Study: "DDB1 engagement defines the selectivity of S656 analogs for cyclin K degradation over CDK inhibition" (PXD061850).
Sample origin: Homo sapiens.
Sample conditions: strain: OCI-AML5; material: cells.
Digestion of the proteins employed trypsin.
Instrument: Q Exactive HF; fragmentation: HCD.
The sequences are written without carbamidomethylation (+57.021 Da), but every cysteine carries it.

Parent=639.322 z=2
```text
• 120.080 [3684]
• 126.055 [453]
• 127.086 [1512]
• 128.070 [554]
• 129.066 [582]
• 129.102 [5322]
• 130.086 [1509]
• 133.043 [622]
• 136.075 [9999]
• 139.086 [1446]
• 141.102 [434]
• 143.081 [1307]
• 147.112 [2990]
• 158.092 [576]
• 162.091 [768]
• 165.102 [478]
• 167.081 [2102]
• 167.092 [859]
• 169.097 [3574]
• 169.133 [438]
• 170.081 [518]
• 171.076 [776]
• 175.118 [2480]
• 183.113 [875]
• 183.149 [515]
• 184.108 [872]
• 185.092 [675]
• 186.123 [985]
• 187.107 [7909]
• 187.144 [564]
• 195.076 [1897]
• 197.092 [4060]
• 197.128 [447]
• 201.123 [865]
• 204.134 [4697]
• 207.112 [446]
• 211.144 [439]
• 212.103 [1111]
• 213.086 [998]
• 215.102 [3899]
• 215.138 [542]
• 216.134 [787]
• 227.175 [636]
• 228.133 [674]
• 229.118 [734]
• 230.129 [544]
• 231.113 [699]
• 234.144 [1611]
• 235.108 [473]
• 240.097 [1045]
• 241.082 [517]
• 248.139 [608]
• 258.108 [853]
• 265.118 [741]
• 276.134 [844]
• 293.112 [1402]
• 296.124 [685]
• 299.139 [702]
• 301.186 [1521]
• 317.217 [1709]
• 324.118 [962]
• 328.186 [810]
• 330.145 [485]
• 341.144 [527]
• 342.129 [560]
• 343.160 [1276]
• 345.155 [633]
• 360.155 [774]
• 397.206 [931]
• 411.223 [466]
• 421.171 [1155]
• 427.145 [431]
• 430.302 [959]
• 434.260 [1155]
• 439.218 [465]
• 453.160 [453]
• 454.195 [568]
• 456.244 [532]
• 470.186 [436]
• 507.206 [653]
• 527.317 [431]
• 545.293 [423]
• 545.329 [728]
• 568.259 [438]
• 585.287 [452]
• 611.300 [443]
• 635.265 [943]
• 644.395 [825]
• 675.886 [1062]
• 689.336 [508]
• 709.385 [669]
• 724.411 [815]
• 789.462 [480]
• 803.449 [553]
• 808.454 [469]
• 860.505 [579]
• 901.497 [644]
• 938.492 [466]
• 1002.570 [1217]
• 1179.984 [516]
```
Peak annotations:
F immonium 120.080
a(1)+ 127.086
y(1)-H2O+ 129.102
y(1)-NH3+ 130.086
y(1)+ 147.112
a(2)+ 184.108
b(2)-NH3+ 195.076
b(2)+ 212.103
y(2)-H2O+ 216.134
y(2)+ 234.144
b(3)-NH3+ 324.118
b(3)+ 341.144
y(4)+ 434.260
b(4)-NH3+ 453.160
b(4)+ 470.186
y(5)-NH3+ 545.293
y(6)+ 709.385
y(7)+ 808.454
Putative peptide: [Delta:H(2)C(2)]-QGEEVFQSLSK - 75% / something unlisted - 25%